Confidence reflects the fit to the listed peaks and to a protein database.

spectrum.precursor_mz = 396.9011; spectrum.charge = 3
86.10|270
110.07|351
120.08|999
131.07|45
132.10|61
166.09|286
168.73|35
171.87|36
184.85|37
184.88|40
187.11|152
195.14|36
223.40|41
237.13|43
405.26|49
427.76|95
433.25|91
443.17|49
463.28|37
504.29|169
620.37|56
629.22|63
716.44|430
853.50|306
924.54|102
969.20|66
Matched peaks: 166.09 [y(1)]; 433.25 [b(3)]; 504.29 [b(4)]; 716.44 [b(6)]; 853.50 [b(7)]; 924.54 [b(8)]; 405.26 [a(3)]; 237.13 [internal-VH]; 86.10 [L/I immonium]; 110.07 [H immonium]; 120.08 [F immonium]
Best candidate: RYLAIVHAVF, probability 99%
Modified residues: none
Molecular formula: C58H89N15O12
Monoisotopic mass: 1187.6815 Da
Precursor mass error: -0.0 ppm
Backbone bonds with an ion: 6 of 9
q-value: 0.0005
Measured neutral mass: 1187.681 Da
Residues whose order the peaks leave open: R1-L3, I5-V6

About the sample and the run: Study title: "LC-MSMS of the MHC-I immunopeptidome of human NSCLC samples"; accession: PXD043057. Taxon: Homo sapiens. Recorded for this sample: material: lung tumor tissue; clinical group: non-small cell lung carcinoma; extract: MHC class I immunoprecipitation (W6/32), eluted peptides. Prep note: protease digestion skipped. Spectrometer: orbitrap.